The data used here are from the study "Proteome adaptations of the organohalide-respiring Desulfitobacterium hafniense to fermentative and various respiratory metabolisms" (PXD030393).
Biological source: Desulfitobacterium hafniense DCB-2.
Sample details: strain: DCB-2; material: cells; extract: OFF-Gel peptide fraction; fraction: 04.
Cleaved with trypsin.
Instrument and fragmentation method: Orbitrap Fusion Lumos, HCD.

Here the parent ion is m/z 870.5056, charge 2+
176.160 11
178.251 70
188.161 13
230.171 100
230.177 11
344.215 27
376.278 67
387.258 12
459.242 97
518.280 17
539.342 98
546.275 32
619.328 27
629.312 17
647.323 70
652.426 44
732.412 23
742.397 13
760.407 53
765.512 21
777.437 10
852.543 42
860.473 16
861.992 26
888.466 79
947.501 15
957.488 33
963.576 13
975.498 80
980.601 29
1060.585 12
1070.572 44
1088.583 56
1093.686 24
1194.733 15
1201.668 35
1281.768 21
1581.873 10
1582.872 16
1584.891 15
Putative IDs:
* [TMT6plex]-NDSTLQSLIYK[TMT6plex] [99%]
Modifications: a TMT 6/10/11-plex tag on the N-terminus and a TMT 6/10/11-plex tag on K11
Elemental formula: C72[13C]8H132N16[15N]2O24
Calculated monoisotopic mass: 1738.9871 Da
Mass error: +5.5 ppm
Observed mass: 1738.997 Da
Order taken from the database: none
Peak assignments: y_1 at 376.28, y_2 at 539.34, y_3 at 652.43, y_4 at 765.51, y_5 at 852.54, y_6 at 980.60, y_7 at 1093.69, y_8 at 1194.73, y_9 at 1281.77, b_1 at 344.22, b_2 at 459.24, b_3 at 546.28, b_4 at 647.32, b_5 at 760.41, b_6 at 888.47, b_7 at 975.50, b_8 at 1088.58, b_9 at 1201.67, y_6-NH3 at 963.58, b_4-H2O at 629.31, b_5-H2O at 742.40, b_7-H2O at 957.49, b_8-H2O at 1070.57, a_3 at 518.28, a_4 at 619.33, a_5 at 732.41, a_6 at 860.47, a_7 at 947.50, a_8 at 1060.59, precursor-NH3++ at 861.99, tag ion at 230.17